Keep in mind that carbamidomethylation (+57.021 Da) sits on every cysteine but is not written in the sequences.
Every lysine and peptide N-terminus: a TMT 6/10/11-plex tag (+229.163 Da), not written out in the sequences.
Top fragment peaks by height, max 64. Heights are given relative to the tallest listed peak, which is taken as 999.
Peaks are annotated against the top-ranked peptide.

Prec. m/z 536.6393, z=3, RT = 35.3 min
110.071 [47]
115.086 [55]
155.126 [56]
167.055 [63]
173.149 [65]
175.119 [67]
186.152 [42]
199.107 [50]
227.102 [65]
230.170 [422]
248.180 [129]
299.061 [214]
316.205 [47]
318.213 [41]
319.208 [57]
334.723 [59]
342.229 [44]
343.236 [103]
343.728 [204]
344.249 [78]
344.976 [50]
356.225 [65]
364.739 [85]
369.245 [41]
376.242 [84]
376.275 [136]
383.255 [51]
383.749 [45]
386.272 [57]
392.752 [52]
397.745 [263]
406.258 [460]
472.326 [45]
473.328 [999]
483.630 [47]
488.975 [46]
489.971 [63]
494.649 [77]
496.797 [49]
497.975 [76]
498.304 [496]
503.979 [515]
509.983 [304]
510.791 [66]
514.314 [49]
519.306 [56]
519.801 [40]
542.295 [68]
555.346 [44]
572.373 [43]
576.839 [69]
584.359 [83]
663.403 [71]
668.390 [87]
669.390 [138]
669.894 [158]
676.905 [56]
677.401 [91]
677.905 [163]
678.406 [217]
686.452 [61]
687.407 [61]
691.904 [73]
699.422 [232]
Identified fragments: 376.275 = y1, 473.328 = y2, 699.422 = y4, 386.272 = b1, 572.373 = b3, 364.739 = b4 2+, 584.359 = y3-H2O, 555.346 = b3-NH3, 356.225 = b4-NH3 2+, 406.258 = b5-H3PO4 2+, 519.306 = b7-H3PO4 2+, 503.979 = p-H3PO4 3+, 230.170 = cleaved tag
Best candidate: RVSRT(+79.97)PEPK
Posterior probability: 99%
Modifications: phosphorylation on T5 | Formula: C61[13C]8H121N18[15N]2O21P | Calculated mass: 1606.8962 Da | Matched intensity: 40% | Backbone bonds with an ion: 6 of 8 | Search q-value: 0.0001 | Precursor neutral mass: 1606.896 Da

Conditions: Derived from Homo sapiens. Proteins were cut into peptides with trypsin. Mass spectrometer: Q Exactive.